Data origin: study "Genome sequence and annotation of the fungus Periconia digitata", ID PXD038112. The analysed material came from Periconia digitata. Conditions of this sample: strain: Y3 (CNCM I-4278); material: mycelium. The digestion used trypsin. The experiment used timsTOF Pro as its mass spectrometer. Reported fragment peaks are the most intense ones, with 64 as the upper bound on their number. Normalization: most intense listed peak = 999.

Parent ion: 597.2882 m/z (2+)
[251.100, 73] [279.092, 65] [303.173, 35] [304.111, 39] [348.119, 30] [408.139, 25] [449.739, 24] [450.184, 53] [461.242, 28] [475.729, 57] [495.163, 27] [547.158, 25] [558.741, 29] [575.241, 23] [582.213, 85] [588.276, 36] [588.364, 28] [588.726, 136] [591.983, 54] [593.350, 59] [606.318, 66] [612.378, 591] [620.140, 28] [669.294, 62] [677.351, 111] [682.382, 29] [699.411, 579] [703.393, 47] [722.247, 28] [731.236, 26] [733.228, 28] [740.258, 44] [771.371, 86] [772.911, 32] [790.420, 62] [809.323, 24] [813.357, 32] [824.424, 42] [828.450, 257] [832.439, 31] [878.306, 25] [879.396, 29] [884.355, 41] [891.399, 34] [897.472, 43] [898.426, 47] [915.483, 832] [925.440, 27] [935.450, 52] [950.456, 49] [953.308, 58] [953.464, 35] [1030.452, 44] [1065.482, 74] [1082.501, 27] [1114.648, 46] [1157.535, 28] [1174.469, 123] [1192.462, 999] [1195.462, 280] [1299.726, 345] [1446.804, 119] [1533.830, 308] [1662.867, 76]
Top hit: DYSESPLVQR
Estimated confidence: secure
Close rivals: none close
Formula: C51H80N14O19
Bonds covered: 5 of 9
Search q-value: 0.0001
Source protein: ACT domain-containing protein (PDIGIT_LOCUS11800, A0A9W4UQT8)
Position in protein: 157-166
Taxon: Periconia digitata
Precursor neutral mass: 1192.562 Da
Order taken from the database: D1-Y2, P6-V8, Q9-R10
Peaks accounted for:
  251.100 a2
  279.092 b2
  303.173 y2
  304.111 SES internal
  348.119 b3-H2O
  449.739 y8-NH3++
  495.163 b4
  588.276 precursor-H2O++
  612.378 y5
  682.382 y6-NH3
  699.411 y6
  828.450 y7
  891.399 b8
  897.472 y8-H2O
  915.483 y8